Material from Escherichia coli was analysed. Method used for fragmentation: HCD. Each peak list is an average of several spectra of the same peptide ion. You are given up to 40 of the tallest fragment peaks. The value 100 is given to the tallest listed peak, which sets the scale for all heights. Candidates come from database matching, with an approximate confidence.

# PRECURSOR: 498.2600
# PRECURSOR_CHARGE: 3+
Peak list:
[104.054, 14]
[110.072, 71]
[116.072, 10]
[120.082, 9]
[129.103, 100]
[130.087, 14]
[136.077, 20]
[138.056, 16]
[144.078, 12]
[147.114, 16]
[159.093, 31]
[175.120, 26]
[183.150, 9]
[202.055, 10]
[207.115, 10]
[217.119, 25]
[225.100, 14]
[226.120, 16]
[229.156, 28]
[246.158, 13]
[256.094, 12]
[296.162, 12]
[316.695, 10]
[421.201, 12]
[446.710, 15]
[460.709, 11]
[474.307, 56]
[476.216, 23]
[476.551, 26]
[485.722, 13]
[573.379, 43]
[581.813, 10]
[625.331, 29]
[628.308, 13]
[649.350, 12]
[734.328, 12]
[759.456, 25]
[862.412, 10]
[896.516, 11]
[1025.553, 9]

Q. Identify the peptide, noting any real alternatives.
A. DKSHEHWVSVIR [confident, 99%]

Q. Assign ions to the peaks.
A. 110.07 (immonium H), 474.31 (y4), 573.38 (y5), 159.09 (immonium W), 625.33 (y10++), 175.12 (y1), 759.46 (y6), 226.12 (b2-H2O), 225.10 (int SH), 734.33 (b6), 460.71 (b7++), 896.52 (y7), 581.81 (y9++), 1025.55 (y8)

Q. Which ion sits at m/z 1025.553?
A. The peak at m/z 1025.553 is y8: the last 8 residues (EHWVSVIR), charge 1+.